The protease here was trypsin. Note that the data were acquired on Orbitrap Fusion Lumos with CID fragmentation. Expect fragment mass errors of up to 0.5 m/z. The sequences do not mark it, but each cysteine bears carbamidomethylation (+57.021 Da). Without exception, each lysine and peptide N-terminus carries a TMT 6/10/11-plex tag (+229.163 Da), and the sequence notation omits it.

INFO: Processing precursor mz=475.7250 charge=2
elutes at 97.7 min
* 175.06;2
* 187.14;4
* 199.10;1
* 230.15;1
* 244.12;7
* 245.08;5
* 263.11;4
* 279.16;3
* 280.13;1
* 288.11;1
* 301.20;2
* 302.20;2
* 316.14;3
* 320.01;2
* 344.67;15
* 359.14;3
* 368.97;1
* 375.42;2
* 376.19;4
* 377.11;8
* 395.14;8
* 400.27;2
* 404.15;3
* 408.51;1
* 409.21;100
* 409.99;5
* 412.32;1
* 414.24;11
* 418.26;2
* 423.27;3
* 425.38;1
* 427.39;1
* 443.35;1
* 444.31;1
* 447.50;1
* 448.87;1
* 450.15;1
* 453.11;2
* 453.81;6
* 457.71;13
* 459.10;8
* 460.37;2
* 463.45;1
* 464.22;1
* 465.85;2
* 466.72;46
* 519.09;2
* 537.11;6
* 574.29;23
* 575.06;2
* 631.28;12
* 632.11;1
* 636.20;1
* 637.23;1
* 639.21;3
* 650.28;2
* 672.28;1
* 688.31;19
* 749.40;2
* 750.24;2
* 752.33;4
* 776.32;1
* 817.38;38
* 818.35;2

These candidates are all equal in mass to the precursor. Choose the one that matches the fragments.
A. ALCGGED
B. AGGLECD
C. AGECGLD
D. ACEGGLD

(A)
Matching the b and y ions to the spectrum gives 11 for A, 4 for B, 4 for C and 3 for D.

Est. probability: 99%
Fragment assignments: y2 +ED (263.11), y3 +G (320.01), y4 +G (377.11), y5 +C (537.11), b2 +AL (414.24), b3 +C (574.29), b4 +G (631.28), b5 +G (688.31), b6 +E (817.38), y4-H2O (359.14), precursor-H2O²⁺ (466.72), b6 isotope (818.35)